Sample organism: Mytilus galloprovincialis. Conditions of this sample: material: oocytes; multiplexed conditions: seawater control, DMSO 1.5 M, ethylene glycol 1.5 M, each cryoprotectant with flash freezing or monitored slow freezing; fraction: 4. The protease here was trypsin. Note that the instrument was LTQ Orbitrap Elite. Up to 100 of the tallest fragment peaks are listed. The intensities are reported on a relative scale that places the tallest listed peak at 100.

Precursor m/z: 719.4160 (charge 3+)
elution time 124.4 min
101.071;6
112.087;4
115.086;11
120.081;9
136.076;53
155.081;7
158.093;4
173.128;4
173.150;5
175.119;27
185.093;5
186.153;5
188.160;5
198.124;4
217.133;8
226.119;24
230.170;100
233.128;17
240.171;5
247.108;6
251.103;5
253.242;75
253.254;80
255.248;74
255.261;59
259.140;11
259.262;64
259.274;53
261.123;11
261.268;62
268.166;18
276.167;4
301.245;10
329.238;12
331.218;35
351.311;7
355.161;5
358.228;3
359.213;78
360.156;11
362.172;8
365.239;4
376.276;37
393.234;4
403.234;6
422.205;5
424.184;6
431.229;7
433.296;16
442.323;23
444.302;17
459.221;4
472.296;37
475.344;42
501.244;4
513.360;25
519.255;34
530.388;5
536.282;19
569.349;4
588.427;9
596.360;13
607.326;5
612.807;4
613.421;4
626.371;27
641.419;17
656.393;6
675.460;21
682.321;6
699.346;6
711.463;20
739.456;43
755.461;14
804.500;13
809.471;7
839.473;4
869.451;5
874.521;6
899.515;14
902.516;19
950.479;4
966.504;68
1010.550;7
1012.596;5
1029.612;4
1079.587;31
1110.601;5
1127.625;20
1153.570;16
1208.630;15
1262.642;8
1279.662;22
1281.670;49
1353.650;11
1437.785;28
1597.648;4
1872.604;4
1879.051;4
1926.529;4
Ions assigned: {"y1+": 376.276, "y2+": 475.344, "y3+": 588.427, "y4+": 675.460, "y5+": 804.500, "y7+": 1029.612, "b1+": 329.238, "b2+": 442.323, "b3+": 513.360, "b4+": 641.419, "b5+": 755.461, "b7+": 899.515, "b8+": 1012.596, "b9+": 1127.625, "b9-NH3+": 1110.601, "a1+": 301.245, "a4+": 613.421, "immonium Q": 101.071, "cleaved tag": 230.170}
Best candidate: (tmt)-VLAQNSGLDPQESIVK(tmt) (high, 90%)
Elemental formula: C89[13C]8H164N22[15N]2O30
Theoretical neutral mass: 2155.2254 Da
Precursor mass error: +0.3 ppm
Intensity explained: 20%
Cleavages seen: 13 of 15
Observed mass: 2155.226 Da
Order not fixed by the main ion series: S6-G7, P10-Q11
Probable co-eluting peptide: (tmt)-ELPGLYPYTR (2+, m/z 719.40): y1+ 175.119, y2+ 276.167, b2+ 472.296, y4+ 536.282, b3+ 569.349, b4+ 626.371, y5+ 699.346, b5+ 739.456, y7+ 869.451, b6+ 902.516, y8+ 966.504, y9+ 1079.587